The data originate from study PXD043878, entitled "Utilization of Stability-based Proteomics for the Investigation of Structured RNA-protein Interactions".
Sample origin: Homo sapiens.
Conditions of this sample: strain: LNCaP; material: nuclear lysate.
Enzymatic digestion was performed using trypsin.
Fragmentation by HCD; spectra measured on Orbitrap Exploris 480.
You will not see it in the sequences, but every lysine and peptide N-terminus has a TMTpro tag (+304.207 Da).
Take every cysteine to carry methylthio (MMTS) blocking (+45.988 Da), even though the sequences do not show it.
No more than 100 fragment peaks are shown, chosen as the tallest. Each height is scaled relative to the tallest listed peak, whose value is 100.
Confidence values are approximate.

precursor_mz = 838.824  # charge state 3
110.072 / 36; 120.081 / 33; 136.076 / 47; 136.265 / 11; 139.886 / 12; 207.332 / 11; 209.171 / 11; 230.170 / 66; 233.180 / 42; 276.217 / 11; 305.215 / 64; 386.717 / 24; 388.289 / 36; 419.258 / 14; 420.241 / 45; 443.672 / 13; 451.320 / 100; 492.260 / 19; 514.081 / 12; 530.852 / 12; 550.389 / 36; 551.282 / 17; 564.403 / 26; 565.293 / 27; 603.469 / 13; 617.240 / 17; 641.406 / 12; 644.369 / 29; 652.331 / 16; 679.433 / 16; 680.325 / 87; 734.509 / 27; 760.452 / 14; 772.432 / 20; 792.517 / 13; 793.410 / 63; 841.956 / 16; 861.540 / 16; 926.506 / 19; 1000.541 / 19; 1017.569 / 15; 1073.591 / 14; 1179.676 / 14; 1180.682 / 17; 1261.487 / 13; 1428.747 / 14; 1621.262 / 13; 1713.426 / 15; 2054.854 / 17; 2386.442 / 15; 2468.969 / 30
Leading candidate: DMELPTEKEVALVK
Probability: 99%
PTMs: only the fixed ones | Elemental formula: C94[13C]21H195N19[15N]6O33S | Intensity explained: 39% | Backbone bonds with an ion: 8 of 13 | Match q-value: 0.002 | Taxon: Homo sapiens | Observed mass: 2513.450 Da | Residues the ladder does not order: P5-V10
Marked peaks: 305.215 whole tag, 420.241 b1, 451.320 y1, 550.389 y2, 551.282 b2, 652.331 a3, 680.325 b3, 734.509 y4, 760.452 internal PTEK, 793.410 b4, 861.540 y10^2, 926.506 b11^2